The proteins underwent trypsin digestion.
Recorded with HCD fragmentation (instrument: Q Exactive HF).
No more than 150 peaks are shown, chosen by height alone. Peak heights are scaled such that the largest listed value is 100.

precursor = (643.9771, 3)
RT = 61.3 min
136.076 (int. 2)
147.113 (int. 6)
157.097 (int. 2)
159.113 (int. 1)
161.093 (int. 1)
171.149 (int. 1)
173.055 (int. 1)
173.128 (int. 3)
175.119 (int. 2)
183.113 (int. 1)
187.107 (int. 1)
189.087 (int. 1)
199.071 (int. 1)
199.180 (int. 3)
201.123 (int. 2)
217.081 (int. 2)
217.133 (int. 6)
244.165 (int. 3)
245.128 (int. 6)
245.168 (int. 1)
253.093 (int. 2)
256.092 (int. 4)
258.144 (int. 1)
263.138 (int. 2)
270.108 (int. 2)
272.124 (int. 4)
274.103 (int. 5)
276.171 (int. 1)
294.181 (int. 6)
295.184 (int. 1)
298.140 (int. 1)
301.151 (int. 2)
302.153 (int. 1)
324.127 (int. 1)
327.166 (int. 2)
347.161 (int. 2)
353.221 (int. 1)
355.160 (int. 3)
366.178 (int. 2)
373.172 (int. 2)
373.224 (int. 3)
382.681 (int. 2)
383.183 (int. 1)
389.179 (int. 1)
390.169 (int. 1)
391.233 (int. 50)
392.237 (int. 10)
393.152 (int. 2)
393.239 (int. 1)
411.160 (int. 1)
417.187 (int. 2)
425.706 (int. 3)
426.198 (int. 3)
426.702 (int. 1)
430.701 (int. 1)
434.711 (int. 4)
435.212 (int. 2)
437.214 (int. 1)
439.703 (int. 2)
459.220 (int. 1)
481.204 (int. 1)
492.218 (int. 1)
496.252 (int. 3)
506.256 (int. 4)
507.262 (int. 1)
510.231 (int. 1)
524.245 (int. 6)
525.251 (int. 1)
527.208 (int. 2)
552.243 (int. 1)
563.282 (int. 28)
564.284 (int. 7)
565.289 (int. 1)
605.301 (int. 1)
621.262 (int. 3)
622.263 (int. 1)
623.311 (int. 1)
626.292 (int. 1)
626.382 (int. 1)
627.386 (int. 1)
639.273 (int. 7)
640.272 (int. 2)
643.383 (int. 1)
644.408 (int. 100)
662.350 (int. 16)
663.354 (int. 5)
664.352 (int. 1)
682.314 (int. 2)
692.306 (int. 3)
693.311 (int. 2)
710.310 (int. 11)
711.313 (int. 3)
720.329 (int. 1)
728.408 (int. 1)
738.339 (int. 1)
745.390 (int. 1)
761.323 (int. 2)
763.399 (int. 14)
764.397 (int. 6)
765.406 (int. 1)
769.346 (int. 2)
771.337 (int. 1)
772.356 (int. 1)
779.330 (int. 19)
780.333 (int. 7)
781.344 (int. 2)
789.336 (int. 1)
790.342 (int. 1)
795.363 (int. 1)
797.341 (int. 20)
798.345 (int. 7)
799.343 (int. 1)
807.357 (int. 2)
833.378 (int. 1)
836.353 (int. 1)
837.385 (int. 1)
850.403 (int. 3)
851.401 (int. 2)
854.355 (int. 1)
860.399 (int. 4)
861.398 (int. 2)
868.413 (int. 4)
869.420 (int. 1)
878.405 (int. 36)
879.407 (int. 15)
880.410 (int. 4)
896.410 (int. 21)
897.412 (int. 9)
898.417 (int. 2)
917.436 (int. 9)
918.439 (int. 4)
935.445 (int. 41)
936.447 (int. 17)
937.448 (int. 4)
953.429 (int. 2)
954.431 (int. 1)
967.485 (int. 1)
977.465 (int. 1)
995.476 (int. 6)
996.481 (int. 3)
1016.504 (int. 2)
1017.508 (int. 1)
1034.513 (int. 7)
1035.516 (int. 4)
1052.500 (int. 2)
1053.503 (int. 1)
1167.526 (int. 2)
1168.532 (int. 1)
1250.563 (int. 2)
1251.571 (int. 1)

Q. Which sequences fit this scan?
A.
1) GTDLHDASVVGDTVGDPFK [high, 98%]

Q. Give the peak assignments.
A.
147.113	y1
294.181	y2
391.233	y3
506.256	y4
563.282	y5
662.350	y6
763.399	y7
935.445	y9
1034.513	y10
274.103	b3
524.245	b5
639.273	b6
710.310	b7
797.341	b8
896.410	b9
995.476	b10
1052.500	b11
1167.526	b12
276.171	y2-H2O
373.224	y3-H2O
745.390	y7-H2O
917.436	y9-H2O
459.220	y9-H2O^2+
1016.504	y10-H2O
256.092	b3-H2O
621.262	b6-H2O
779.330	b8-H2O
390.169	b8-H2O^2+
878.405	b9-H2O
439.703	b9-H2O^2+
977.465	b10-H2O
1250.563	b13-H2O
496.252	a5
682.314	a7
769.346	a8
868.413	a9
967.485	a10
157.097	int(VG)
159.113	int(SV-CO)
173.055	int(GD)
173.128	int(TV-CO)
183.113	int(TV-H2O)
187.107	int(SV)
189.087	int(TD-CO)
199.071	int(TD-H2O)
201.123	int(TV)
217.081	int(TD)
217.133	int(PF-CO)
245.128	int(PF)
253.093	int(HD)
258.144	int(ASV)
270.108	int(GDP)
272.124	int(VGD)
324.127	int(HDA)
366.178	int(DLH)
373.172	int(DASV)
411.160	int(HDAS)
437.214	int(LHDA)
481.204	int(DLHD)
295.184	y2 iso1
392.237	y3 iso1
393.239	y3 iso2
507.262	y4 iso1
525.251	b5 iso1
564.284	y5 iso1
565.289	y5 iso2
622.263	b6-H2O iso1
640.272	b6 iso1
663.354	y6 iso1
664.352	y6 iso2
711.313	b7 iso1
764.397	y7 iso1
765.406	y7 iso2
780.333	b8-H2O iso1
781.344	b8-H2O iso2
798.345	b8 iso1
799.343	b8 iso2
869.420	a9 iso1
879.407	b9-H2O iso1
880.410	b9-H2O iso2
897.412	b9 iso1
898.417	b9 iso2
918.439	y9-H2O iso1
936.447	y9 iso1
937.448	y9 iso2
996.481	b10 iso1
1017.508	y10-H2O iso1
1035.516	y10 iso1
1053.503	b11 iso1
1168.532	b12 iso1
1251.571	b13-H2O iso1

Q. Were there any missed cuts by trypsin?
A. The peptide contains none.

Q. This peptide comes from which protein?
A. K(+)-insensitive pyrophosphate-energized proton pump (hppA, D8DTW4), residues 717 to 735.

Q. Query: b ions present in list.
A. b3, b5, b6, b7, b8, b9, b10, b11 and b12.

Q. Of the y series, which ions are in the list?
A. y1, y2, y3, y4, y5, y6, y7, y9 and y10.